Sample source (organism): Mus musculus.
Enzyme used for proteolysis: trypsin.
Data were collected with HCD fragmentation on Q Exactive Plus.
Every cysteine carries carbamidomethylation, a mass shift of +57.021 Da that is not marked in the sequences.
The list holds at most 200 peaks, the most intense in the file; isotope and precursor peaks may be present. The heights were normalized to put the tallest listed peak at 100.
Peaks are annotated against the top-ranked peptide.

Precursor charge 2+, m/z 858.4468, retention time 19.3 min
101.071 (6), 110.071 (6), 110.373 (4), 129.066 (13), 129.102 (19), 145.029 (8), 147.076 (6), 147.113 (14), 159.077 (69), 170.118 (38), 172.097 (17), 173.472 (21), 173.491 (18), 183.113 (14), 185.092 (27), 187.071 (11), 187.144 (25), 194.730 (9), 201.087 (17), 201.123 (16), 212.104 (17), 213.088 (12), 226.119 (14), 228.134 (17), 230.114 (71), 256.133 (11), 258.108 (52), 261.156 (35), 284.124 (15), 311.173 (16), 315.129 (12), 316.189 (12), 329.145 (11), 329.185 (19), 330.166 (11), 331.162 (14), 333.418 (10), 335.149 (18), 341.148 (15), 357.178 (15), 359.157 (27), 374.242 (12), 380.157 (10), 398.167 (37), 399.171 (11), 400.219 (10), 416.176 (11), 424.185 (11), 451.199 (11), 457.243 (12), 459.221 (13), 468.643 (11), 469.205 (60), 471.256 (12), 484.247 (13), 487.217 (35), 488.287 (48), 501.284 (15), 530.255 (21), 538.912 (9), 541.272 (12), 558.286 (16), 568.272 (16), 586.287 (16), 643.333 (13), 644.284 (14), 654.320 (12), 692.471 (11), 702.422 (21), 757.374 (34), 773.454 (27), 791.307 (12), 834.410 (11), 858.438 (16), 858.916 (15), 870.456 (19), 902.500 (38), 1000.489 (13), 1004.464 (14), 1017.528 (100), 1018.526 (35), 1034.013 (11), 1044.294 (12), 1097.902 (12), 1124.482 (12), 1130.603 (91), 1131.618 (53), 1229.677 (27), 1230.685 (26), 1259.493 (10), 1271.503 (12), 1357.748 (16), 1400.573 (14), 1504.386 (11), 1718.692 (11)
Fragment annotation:
147.11  y1 +K
261.16  y2 +N
374.24  y3 +I
488.29  y4 +N
702.42  y5 +K(hib)
773.45  y6 +A
902.50  y7 +E
1017.53  y8 +D
1130.60  y9 +L
1229.68  y10 +V
1357.75  y12 +GA
159.08  b2 +TG
230.11  b3 +A
359.16  b4 +E
416.18  b5 +G
487.22  b6 +A
586.29  b7 +V
129.10  y1-H2O
471.26  y4-NH3
1000.49  y8-NH3
212.10  b3-H2O
341.15  b4-H2O
398.17  b5-H2O
469.21  b6-H2O
568.27  b7-H2O
331.16  a4
459.22  a6
558.29  a7
101.07  int. GA-CO
129.07  int. GA
187.07  int. EG
201.09  int. AE
228.13  int. NI
258.11  int. GAE
315.13  int. GAEG
329.15  int. AEGA
329.19  int. K(hib)N
357.18  int. EGAV
400.22  int. AK(hib)N
399.17  b5-H2O M+1
1018.53  y8 M+1
1230.69  y10 M+1
Peptide call: TGAEGAVLDEAK(hib)NINK
Conf.: 0.90
Mods: hydroxyisobutyrylation on K12; Chemical formula: C72H122N20O28; Precursor neutral mass: 1714.879 Da